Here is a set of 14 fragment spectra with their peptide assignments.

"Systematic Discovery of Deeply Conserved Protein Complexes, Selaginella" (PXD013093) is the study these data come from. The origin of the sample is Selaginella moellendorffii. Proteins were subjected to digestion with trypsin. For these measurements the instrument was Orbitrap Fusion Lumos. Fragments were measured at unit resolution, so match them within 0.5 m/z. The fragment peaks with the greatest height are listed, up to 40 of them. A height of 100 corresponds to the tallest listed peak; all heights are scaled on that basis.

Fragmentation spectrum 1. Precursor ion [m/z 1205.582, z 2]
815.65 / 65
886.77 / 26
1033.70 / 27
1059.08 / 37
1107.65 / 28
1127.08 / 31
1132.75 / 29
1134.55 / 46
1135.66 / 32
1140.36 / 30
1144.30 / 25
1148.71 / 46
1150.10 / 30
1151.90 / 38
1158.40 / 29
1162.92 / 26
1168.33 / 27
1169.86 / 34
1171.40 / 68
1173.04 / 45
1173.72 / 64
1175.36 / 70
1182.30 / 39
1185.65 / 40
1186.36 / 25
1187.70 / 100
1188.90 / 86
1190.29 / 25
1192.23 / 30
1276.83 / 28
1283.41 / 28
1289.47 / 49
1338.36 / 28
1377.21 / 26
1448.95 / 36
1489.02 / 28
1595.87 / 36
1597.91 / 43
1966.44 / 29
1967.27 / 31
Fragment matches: y7 815.65 | y8 +A 886.77 | y9 +F 1033.70 | y12 +EGG 1276.83 | y14 +GD 1448.95 | b11 1134.55 | b16 1595.87 | b22^2+ or y22-18^2+ 1132.75 | b11 13C 1135.66
Candidate peptides:
#1 KYGLDATNVGDEGGFAPSIQENK (prob. 90%)
PTMs: none; Bond coverage: 5 of 22

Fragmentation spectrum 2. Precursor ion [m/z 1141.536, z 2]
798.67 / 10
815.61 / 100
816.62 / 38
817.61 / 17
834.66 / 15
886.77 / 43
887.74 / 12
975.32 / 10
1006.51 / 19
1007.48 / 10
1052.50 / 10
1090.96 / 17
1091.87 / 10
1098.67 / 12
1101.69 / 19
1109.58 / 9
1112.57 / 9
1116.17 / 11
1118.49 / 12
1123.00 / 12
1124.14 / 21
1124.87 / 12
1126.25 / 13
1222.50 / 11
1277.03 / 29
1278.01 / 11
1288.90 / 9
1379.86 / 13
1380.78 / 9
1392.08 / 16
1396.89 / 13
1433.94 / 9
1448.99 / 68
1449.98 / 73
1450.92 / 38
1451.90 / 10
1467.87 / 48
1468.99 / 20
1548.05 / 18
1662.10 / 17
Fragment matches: y7 815.61 | y8 +A 886.77 | y10 +GF 1090.96 | y12 +EG 1277.03 | y13 +D 1392.08 | y14 +G 1448.99 | y15 +V 1548.05 | y16 +N 1662.10 | y19^2+ +DAT 975.32 | b8 834.66 | b14 1396.89 | b15 +A 1467.87 | y7-17 798.67 | b14-17 1379.86 | b15-18 1449.98 | y7 13C 816.62 | y8 13C 887.74 | y10 13C 1091.87 | y12 13C 1278.01 | b14-17 13C 1380.78 | b15-18 13C 1450.92 | b15 13C 1468.99
Candidate peptides:
#1 YGLDATNVGDEGGFAPSIQENK (prob. 90%)
PTMs: none; Bond coverage: 9 of 21

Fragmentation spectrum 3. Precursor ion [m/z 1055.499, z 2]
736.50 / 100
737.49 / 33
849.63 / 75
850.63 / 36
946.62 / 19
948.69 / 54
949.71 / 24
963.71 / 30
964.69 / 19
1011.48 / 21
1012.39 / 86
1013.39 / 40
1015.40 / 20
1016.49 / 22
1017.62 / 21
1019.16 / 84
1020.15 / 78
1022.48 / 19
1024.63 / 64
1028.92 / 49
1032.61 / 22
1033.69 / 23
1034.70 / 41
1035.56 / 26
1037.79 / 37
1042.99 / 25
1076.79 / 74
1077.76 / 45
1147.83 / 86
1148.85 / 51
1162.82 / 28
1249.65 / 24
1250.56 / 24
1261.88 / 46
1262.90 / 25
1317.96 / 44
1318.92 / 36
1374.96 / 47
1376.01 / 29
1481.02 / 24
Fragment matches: y6 736.50 | y7 +I 849.63 | y8 +V 948.69 | y10 +GA 1076.79 | y11 +A 1147.83 | y13 +GL 1317.96 | y14 +Y 1481.02 | b9 963.71 | b10 +A 1034.70 | b12 +GA 1162.82 | b13 +V 1261.88 | b14 +I 1374.96 | b9-17 946.62 | y6 13C 737.49 | y8 13C 949.71 | b9 13C 964.69 | b10 13C 1035.56 | y10 13C 1077.76 | y11 13C 1148.85 | b13 13C 1262.90 | y13 13C 1318.92 | b14 13C 1376.01
Candidate peptides:
#1 LANDSEYGLAGAVISTDEER (prob. 90%)
PTMs: none; Bond coverage: 7 of 19; Species: Selaginella moellendorffii

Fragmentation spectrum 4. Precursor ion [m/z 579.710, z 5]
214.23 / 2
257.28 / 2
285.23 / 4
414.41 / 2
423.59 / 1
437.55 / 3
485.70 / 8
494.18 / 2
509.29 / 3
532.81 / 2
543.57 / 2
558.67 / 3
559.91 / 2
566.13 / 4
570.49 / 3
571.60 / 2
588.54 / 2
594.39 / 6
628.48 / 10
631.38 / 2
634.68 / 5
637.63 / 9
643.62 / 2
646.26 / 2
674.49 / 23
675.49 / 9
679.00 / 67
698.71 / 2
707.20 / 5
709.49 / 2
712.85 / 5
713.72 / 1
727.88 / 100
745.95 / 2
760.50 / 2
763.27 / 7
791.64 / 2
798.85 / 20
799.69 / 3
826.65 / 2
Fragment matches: b12^2+ 637.63 | b12-18^2+ 628.48
Candidate peptides:
#1 ALSDHHVLLEGTLLKPNMVTHGSEAPK (prob. 90%)
PTMs: none; Bond coverage: 1 of 26

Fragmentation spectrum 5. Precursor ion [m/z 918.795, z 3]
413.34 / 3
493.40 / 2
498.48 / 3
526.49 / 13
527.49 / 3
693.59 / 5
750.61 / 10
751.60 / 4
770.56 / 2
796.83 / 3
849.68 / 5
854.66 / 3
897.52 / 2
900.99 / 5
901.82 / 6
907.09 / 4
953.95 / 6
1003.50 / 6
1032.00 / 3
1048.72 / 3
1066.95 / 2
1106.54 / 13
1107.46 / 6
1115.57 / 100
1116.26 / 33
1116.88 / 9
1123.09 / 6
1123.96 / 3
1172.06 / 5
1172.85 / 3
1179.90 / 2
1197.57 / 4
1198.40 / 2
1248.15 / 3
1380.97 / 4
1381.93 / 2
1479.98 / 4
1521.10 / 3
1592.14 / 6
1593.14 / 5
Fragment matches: y4 493.40 | y6 +SI 693.59 | y7 +G 750.61 | y8 +V 849.68 | y10 +QA 1048.72 | y11 +M 1179.90 | y17^2+ 901.82 | y22^2+ 1172.06 | b4 413.34 | b5 +I 526.49 | b5 13C 527.49 | y7 13C 751.60
Candidate peptides:
#1 GLELIPSENFTSTSVMQAVGSIMTNK (prob. 90%)
PTMs: none; Bond coverage: 9 of 25

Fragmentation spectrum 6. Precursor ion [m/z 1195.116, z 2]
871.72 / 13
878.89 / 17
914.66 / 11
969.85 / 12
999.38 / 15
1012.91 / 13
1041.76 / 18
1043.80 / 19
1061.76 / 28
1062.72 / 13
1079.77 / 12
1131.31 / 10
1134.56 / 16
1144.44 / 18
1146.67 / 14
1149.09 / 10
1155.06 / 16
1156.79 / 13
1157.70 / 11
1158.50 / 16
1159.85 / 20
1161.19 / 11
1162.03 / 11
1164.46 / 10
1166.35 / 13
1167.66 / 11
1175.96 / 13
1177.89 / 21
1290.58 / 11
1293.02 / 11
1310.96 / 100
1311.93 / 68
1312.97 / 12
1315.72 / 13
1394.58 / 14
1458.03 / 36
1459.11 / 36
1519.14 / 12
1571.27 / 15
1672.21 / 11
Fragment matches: y9 871.72 | y11 +GI 1041.76 | y12 +D 1156.79 | y14 +PG 1310.96 | y15 +F 1458.03 | y17 +TL 1672.21 | b12 1079.77 | b11-18 914.66 | b12-18 1061.76 | b12-18 13C 1062.72 | y12 13C 1157.70 | y14 13C 1311.93 | y15 13C 1459.11
Candidate peptides:
#1 SGSGGSITATLFPGDGIGPEIAASVK (prob. 90%)
PTMs: none; Bond coverage: 6 of 25; Species: Selaginella moellendorffii

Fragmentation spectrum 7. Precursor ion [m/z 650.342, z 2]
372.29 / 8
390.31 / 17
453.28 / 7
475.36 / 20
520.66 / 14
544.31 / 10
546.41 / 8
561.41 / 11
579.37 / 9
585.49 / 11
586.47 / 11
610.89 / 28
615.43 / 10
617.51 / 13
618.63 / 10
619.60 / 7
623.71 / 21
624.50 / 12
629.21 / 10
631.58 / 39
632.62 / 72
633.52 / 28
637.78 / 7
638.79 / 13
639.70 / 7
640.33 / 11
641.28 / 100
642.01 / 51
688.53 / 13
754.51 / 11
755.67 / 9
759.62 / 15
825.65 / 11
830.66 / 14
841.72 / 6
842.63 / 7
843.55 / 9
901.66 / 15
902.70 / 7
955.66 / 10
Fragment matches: y5 475.36 | y6 +A 546.41 | y7 +A 617.51 | y8 +A 688.53 | y9 +A 759.62 | y10 +A 830.66 | y11 +A 901.66 | b10 754.51 | b11 +A 825.65 | y12-17 955.66 | b6-17 453.28 | precursor-18^2+ 641.28 | y11 13C 902.70
Candidate peptides:
#1 QGAAAAAAAAAGVGSR (prob. 99%)
PTMs: none; Bond coverage: 7 of 15; Species: Selaginella moellendorffii

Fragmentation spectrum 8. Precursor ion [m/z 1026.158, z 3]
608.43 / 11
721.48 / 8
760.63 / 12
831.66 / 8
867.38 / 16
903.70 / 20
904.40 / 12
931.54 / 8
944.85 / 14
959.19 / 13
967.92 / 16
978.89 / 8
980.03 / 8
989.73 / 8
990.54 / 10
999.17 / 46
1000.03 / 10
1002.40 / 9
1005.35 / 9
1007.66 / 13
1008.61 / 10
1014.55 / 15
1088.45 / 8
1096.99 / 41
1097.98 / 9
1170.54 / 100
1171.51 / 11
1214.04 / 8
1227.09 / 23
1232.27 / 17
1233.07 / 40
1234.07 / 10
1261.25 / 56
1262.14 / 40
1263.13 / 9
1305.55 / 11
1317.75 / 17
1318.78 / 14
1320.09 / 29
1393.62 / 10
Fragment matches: y6 760.63 | y7 +A 831.66 | y15^2+ 903.70 | y16^2+ +Q 967.92 | y18^2+ +EE 1096.99 | y19^2+ +F 1170.54 | y20^2+ +L 1227.09 | y21^2+ +W 1320.09 | y22^2+ +M[Oxidation] 1393.62 | b7 1014.55 | b4-17 608.43 | b5-17 721.48 | y8 or b14-18^2+ 944.85
Candidate peptides:
#1 QYM[Oxidation]WLFEEQPVM[Oxidation]EYLILAGDHLYR (prob. 90%)
PTMs: oxidation on M3 and oxidation on M12; Bond coverage: 10 of 23; Species: Selaginella moellendorffii

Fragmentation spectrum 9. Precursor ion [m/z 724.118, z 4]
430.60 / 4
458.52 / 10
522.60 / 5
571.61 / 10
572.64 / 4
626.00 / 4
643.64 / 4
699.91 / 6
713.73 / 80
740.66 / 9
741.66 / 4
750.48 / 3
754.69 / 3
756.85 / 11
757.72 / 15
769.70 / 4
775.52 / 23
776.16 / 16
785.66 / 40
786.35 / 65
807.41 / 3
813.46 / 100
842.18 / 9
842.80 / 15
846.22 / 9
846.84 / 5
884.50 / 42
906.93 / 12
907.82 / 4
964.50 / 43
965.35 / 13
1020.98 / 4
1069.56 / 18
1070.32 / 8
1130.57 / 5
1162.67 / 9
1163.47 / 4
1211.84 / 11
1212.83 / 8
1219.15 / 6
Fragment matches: y4 522.60 | y10^2+ 626.00 | y13^2+ +GDF 785.66 | y14^2+ +I 842.18 | y15^2+ +E 906.93 | y17^2+ +ID 1020.98 | y20^3+ +GEP 775.52 | y22^3+ +VI 846.22 | b4 458.52 | b5 +I 571.61 | b7 +GE 757.72 | b11 1211.84 | b5 13C 572.64 | b11 13C 1212.83
Candidate peptides:
#1 IMNVIGEPIDEIGDFVTDHYLPIHR (prob. 90%)
PTMs: none; Bond coverage: 10 of 24

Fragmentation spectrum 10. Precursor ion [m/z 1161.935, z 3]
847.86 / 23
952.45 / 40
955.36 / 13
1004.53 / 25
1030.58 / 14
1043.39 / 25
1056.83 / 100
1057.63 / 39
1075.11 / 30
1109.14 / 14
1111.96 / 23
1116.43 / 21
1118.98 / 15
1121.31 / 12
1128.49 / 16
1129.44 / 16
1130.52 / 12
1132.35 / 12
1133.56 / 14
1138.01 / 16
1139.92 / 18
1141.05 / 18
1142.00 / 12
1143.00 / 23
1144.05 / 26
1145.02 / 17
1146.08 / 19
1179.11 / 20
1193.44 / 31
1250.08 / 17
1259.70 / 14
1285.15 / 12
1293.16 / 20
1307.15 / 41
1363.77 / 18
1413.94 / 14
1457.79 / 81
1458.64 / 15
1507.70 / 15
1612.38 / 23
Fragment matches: y17^2+ 847.86 | y19^2+ +NT 955.36 | y20^2+ +V 1004.53 | y22^2+ +DV 1111.96 | y23^2+ +Y 1193.44 | y25^2+ +NL 1307.15 | y27^2+ +TL 1413.94 | y31^3+ 1075.11 | y24^2+ or b24-18^2+ 1250.08
Candidate peptides:
#1 M[Oxidation]NPLVSTLNLYDVVNTPGVTADVSHIDASAVVR (prob. 90%)
PTMs: oxidation on M1; Bond coverage: 8 of 32; Species: Selaginella moellendorffii

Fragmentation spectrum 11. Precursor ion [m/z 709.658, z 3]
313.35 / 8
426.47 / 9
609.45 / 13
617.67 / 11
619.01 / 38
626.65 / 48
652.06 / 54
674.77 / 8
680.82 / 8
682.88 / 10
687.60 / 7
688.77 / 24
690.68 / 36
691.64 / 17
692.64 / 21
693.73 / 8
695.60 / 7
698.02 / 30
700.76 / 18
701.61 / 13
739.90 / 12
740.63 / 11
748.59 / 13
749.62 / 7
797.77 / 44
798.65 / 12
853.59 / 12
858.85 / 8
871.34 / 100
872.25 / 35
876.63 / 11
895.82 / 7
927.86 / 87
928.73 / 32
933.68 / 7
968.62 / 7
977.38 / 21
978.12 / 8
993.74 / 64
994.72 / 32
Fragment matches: y5 609.45 | y7 +DE 853.59 | y8 +D 968.62 | y10^2+ +PW 626.65 | y11^2+ +K 690.68 | y12^2+ +V 739.90 | y13^2+ +D 797.77 | y14^2+ +M[Oxidation] 871.34 | y15^2+ +L 927.86 | y15^3+ 619.01 | y16^2+ +V 977.38 | y16^3+ 652.06 | b7 748.59 | b8 +K 876.63 | b12^2+ 695.60 | b7 13C 749.62
Candidate peptides:
#1 SSVLM[Oxidation]DVKPWDDETDM[Oxidation]VK (prob. 99%)
PTMs: oxidation on M5 and oxidation on M16; Bond coverage: 11 of 17

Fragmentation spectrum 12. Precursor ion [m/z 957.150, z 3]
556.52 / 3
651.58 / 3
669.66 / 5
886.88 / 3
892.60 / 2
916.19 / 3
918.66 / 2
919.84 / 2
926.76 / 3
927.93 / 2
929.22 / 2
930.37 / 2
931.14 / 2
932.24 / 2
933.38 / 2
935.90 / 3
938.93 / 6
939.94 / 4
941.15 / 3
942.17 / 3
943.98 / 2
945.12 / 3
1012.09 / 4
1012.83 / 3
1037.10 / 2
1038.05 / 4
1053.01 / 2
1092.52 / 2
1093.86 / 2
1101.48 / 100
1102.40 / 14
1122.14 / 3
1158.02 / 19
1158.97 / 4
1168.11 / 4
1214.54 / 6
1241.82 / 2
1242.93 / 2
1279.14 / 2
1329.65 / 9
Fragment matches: y14^2+ 916.19 | y18^2+ 1101.48 | y19^2+ +L 1158.02 | y20^2+ +L 1214.54 | b5 556.52 | b6 +L 669.66 | b6-18 651.58
Candidate peptides:
#1 IVTELLPATTFYPAEDYHQQYLEK (prob. 90%)
PTMs: none; Bond coverage: 4 of 23

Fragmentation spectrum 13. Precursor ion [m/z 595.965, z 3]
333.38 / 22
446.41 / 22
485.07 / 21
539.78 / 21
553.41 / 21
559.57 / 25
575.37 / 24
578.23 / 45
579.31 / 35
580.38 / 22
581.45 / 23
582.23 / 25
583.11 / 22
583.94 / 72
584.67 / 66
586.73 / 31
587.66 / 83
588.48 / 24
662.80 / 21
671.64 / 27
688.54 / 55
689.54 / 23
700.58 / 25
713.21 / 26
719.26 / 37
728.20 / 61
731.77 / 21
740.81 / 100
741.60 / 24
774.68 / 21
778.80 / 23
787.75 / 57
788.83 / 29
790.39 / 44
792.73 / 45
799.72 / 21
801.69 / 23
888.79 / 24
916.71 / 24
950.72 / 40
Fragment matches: y4 553.41 | y5 +F 700.58 | y7 +SE 916.71 | y14^2+ 787.75 | b8 799.72
Candidate peptides:
#1 VLIGMDVAASEFYNEK (prob. 90%)
PTMs: none; Bond coverage: 5 of 15

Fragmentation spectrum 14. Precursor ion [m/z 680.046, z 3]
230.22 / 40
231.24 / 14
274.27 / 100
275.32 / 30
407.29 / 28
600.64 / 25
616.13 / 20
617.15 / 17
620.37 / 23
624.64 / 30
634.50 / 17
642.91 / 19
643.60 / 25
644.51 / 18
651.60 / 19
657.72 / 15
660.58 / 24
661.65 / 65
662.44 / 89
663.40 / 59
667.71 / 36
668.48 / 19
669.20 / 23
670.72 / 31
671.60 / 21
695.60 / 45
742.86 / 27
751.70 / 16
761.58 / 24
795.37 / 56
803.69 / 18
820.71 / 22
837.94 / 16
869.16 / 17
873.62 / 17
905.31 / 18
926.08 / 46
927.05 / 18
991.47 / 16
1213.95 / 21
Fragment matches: y7 695.60 | y15^2+ 820.71 | b11^2+ 616.13 | b14^2+ +LAS 751.70 | y18^2+ or y10-18 991.47
Candidate peptides:
#1 GIEVYQILLNSLASFVGSK (prob. 90%)
PTMs: none; Bond coverage: 4 of 18